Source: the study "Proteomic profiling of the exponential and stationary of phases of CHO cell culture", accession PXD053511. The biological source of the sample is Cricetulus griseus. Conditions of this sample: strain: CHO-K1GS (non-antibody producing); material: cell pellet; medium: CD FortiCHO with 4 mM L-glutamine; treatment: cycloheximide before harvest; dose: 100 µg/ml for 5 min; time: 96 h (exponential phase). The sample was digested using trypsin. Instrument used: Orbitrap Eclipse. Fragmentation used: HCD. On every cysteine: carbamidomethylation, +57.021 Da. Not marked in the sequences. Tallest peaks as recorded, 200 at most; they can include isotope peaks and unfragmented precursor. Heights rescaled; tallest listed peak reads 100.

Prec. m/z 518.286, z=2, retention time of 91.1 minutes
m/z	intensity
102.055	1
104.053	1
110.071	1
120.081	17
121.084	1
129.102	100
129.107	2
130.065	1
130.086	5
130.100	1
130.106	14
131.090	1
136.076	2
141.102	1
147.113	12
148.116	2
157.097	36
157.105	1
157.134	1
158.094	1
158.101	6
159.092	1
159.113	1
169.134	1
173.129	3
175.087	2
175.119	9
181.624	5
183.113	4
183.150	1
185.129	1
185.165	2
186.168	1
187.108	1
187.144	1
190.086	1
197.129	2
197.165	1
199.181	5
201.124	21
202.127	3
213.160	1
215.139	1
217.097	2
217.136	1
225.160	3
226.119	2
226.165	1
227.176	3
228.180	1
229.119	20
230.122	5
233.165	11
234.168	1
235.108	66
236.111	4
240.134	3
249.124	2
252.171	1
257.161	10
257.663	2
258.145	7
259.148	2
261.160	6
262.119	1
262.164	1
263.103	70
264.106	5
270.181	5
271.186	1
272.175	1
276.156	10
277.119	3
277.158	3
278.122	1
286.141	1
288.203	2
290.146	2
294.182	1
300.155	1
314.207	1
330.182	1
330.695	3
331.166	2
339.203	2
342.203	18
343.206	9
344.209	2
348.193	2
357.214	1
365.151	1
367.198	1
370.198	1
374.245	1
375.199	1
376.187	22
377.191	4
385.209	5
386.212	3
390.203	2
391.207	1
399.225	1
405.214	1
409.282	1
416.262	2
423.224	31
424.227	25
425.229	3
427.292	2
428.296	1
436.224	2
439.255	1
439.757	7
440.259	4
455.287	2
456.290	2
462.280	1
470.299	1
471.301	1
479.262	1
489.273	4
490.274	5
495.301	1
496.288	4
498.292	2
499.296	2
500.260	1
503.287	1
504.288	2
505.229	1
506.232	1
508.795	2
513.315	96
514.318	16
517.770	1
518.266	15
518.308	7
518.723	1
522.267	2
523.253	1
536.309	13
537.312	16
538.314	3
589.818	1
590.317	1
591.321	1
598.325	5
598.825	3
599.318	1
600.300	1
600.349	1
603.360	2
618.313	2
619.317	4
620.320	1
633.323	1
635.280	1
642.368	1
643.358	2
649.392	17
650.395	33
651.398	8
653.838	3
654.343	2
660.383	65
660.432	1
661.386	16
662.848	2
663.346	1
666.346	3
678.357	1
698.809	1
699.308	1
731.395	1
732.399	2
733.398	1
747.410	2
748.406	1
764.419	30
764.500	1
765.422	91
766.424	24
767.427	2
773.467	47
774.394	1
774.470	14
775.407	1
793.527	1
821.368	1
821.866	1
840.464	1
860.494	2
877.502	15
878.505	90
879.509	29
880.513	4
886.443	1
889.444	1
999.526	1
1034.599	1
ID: DFLFPQLR, very high
Mods: none
Elemental formula: C50H74N12O12
Source protein: RAB3 GTPase activating protein subunit 2 (Rab3gap2, A0A8C2LGW3)
Organism: Cricetulus griseus
Fragment assignments: imm F 120.08 | imm F 13C 121.08 | y1-17 158.09 | y1 175.12 | a2 235.11 | a2 13C 236.11 | y4(2+) 257.16 | y4(2+) 13C 257.66 | b2 263.10 | b2 13C 264.11 | y2 288.20 | y5(2+) 330.70 | internal PQL 339.20 | a3 348.19 | b3 376.19 | b3 13C 377.19 | y3 416.26 | y4-18 495.30 | y4-17 496.29 | y4 513.32 | y4 13C 514.32 | b4 523.25 | y5-17 643.36 | y5 660.38 | y5 13C 661.39 | y6 773.47 | y6 13C 774.47
Probably co-isolated: GVIDLIFEK, 2+, precursor 517.30. Ions: y1 147.11 | b2 157.10 | b3 270.18 | y2 276.16 | b4 385.21 | y3 423.22 | b5 498.29 | y4 536.31 | y5 649.39 | y6 764.42 | y7 877.50